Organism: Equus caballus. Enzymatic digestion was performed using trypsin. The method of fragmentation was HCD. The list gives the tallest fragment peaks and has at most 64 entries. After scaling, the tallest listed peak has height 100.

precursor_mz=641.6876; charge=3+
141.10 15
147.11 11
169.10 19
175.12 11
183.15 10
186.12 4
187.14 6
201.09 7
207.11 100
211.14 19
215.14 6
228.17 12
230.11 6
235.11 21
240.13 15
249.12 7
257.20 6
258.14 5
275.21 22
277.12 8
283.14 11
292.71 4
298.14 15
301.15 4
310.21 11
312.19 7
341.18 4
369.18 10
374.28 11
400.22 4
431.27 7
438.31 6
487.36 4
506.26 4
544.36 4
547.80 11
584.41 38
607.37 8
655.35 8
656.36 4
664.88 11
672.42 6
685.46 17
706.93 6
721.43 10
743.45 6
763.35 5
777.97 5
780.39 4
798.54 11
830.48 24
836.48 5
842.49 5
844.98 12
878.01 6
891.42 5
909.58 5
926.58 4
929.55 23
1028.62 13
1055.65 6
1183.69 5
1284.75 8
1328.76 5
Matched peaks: 147.11 [y1]; 183.15 [internal-PL-CO]; 187.14 [internal-LT-CO]; 207.11 [a2]; 211.14 [internal-PL]; 215.14 [internal-LT]; 228.17 [internal-VK]; 230.11 [internal-TQ]; 235.11 [b2]; 240.13 [internal-EK-H2O]; 249.12 [internal-FE-CO]; 257.20 [y2-H2O]; 258.14 [internal-EK]; 275.21 [y2]; 277.12 [internal-FE]; 292.71 [y5++]; 310.21 [internal-PLV]; 312.19 [internal-LTP]; 374.28 [y3]; 438.31 [internal-PLVK]; 487.36 [y4]; 506.26 [internal-FEKT]; 584.41 [y5]; 685.46 [y6]; 706.93 [y12++]; 798.54 [y7]; 844.98 [y14++]; 909.58 [y8-NH3]; 1055.65 [y9]; 1183.69 [y10]; 1284.75 [y11]
Top hit: AYFEKTQEQLTPLVKK (confidence 90%)
Theoretical neutral mass: 1922.0513 Da
Precursor mass error: -5.4 ppm
Matched intensity: 59%
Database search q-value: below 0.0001
Protein: Apolipoprotein A-II (APOA2, P83704)
Position in protein: 40-55
Protein's organism: Equus caballus
Precursor neutral mass: 1922.041 Da
Residues the ladder does not order: A1-Y2, F3-E4, E8-Q9